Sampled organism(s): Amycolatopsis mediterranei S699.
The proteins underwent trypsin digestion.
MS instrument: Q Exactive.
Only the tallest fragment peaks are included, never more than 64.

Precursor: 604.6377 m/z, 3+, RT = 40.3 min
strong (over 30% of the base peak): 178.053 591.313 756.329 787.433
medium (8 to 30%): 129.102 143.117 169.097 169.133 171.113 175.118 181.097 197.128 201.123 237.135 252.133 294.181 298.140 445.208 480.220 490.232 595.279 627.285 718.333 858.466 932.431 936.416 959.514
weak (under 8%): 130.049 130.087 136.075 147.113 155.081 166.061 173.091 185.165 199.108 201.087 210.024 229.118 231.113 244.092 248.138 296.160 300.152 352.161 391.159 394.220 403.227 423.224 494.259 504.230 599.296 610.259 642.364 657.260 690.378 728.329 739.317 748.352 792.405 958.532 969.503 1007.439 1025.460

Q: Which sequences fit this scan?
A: VHDQFEPTAPVPAEFK, very high, 99%

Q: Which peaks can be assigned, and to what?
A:
mz,ion
591.31,y5
756.33,b6
787.43,y7
169.13,internal-PV-28
627.29,b5
181.10,internal-PT-18
298.14,internal-PAE
129.10,y1-18
480.22,b4
237.14,b2
171.11,internal-PT-28
197.13,internal-PV
936.42,b8-18
294.18,y2
169.10,internal-AP
445.21,internal-PAEF
858.47,y8
959.51,y9
494.26,y4
147.11,y1
690.38,y6
394.22,y7^2
201.09,internal-AE
296.16,y5^2
352.16,b3
599.30,a5
244.09,internal-DQ
1025.46,b9
173.09,internal-TA
199.11,internal-PT
391.16,internal-DQF
155.08,internal-TA-18
130.09,y1-17
610.26,b5-17
504.23,b9-18^2
423.22,y3

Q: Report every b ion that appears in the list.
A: b2, b3, b4, b5, b6 and b9.